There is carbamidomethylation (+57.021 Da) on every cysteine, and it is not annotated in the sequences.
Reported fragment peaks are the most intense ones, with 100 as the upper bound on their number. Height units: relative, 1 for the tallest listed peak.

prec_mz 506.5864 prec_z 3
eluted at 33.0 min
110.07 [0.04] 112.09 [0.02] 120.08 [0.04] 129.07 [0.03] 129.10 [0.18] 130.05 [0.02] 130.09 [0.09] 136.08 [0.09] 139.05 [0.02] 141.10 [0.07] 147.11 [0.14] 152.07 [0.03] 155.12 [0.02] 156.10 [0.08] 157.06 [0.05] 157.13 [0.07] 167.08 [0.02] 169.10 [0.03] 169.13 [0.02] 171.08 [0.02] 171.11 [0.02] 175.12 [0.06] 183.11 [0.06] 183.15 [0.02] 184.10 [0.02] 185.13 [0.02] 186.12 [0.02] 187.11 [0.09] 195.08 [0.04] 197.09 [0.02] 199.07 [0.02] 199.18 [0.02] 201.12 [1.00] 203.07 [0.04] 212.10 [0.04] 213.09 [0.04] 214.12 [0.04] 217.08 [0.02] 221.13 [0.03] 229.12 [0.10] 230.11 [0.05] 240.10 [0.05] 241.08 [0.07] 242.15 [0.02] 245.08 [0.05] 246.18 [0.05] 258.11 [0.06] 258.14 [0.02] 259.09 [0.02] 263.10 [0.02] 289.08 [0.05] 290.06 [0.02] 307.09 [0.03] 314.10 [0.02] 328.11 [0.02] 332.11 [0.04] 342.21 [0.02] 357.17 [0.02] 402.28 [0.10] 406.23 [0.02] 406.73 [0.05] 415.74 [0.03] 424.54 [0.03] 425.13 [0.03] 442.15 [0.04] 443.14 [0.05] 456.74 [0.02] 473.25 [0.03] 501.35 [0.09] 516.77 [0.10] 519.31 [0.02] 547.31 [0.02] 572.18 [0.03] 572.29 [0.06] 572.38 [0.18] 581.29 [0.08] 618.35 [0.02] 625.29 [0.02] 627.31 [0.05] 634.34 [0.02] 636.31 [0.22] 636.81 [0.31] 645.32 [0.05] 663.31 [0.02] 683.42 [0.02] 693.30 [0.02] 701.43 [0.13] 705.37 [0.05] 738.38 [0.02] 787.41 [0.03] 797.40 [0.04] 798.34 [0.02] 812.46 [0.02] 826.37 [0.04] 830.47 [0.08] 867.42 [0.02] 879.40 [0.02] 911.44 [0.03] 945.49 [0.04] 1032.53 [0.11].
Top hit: DIQESDEEAVRVK
Reliability: 99%
Molecular formula: C62H104N18O26
Calculated monoisotopic mass: 1516.7369 Da
Matched intensity: 66%
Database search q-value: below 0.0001
Protein match: Proteasome 26S subunit, non-ATPase 11 (PSMD11, A0A671YP00)
Protein's organism: Sparus aurata
Precursor neutral mass: 1516.737 Da
Annotated peaks:
ion	m/z
imm. R-NH3	112.09
y1-H2O	129.10
y1-NH3	130.09
y1	147.11
int AV	171.11
int ES-H2O	199.07
a2	201.12
int SD	203.07
int ES	217.08
b2	229.12
int QE-CO	230.11
int QE-H2O	240.10
int EE-H2O	241.08
int IQ	242.15
int DE	245.08
y2	246.18
int QE	258.11
int EE	259.09
int ESD-H2O	314.10
int ESD	332.11
y6-H2O^2+	342.21
b3	357.17
y3	402.28
y7-H2O^2+	406.73
y7^2+	415.74
y8^2+	473.25
y4	501.35
y9^2+	516.77
y10-H2O^2+	572.29
y5	572.38
y10^2+	581.29
y11-H2O^2+	636.31
y11-NH3^2+	636.81
y11^2+	645.32
y6-H2O	683.42
y6	701.43
y7-H2O	812.46
y7	830.47
y8	945.49
y9	1032.53

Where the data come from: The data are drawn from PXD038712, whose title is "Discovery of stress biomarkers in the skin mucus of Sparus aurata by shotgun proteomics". Derived from Sparus aurata. Experimental condition: material: skin mucus; treatment: hypoxia. The digestion used trypsin. Spectrometer: Q Exactive.